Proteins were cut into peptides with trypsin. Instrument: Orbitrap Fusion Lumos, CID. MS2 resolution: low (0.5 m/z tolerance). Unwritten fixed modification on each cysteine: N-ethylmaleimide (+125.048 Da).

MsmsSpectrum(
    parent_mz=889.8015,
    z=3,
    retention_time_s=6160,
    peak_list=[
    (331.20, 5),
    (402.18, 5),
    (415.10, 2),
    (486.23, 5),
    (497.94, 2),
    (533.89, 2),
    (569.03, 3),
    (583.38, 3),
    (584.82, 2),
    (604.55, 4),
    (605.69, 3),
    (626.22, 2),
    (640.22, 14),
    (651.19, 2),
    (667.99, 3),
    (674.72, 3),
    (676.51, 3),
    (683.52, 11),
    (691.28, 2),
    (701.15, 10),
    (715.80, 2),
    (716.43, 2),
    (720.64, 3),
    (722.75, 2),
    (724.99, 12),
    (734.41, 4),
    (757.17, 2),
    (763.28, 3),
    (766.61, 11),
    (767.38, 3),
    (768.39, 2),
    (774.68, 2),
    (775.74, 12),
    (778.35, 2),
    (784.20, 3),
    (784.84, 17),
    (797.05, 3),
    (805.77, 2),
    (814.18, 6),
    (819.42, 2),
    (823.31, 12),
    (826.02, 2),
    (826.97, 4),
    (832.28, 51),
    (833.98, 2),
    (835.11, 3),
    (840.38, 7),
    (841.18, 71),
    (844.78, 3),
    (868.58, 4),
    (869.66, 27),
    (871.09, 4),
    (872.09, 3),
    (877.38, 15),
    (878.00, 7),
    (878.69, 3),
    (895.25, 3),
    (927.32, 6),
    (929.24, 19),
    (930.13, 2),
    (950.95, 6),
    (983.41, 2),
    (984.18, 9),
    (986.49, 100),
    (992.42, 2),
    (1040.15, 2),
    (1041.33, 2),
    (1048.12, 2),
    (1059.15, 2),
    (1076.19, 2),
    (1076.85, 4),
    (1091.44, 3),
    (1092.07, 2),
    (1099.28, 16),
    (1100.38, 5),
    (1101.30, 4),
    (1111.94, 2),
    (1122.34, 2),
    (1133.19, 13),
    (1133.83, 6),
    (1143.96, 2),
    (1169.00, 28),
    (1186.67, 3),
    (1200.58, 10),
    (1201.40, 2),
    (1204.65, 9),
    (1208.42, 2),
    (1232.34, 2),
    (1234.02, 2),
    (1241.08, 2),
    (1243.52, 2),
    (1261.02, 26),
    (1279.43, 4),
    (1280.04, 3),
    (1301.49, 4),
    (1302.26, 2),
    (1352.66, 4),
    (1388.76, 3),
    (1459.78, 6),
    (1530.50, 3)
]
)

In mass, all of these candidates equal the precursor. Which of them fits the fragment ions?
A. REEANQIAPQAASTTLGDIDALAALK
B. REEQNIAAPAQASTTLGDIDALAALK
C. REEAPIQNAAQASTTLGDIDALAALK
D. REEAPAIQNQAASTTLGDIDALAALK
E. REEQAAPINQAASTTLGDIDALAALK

Option D: REEAPAIQNQAASTTLGDIDALAALK. Ion types: b and y; matched: 35 for A, 31 for B, 33 for C, 38 for D and 34 for E.

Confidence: 99%
Peak assignments:
mz,ion
402.18,y4
415.10,b3
640.22,b12 2+
683.52,b13 2+
701.15,y7
724.99,b14-H2O 2+
775.74,b15-H2O 2+
784.84,b15 2+
814.18,y8
832.28,b16-H2O 2+
841.18,b16 2+
869.66,b17 2+
877.38,b8-H2O
895.25,b8
927.32,b18 2+
929.24,y9
930.13,y9 M+1
950.95,y19 2+
984.18,b19 2+
986.49,y10
1041.33,b20 2+
1076.85,b21 2+
1091.44,y22 2+
1099.28,y11
1100.38,y11 M+1
1133.19,b22 2+
1169.00,b23 2+
1200.58,y12
1201.40,y12 M+1
1204.65,b24 2+
1208.42,b11
1261.02,b25 2+
1279.43,b12
1301.49,y13
1530.50,y16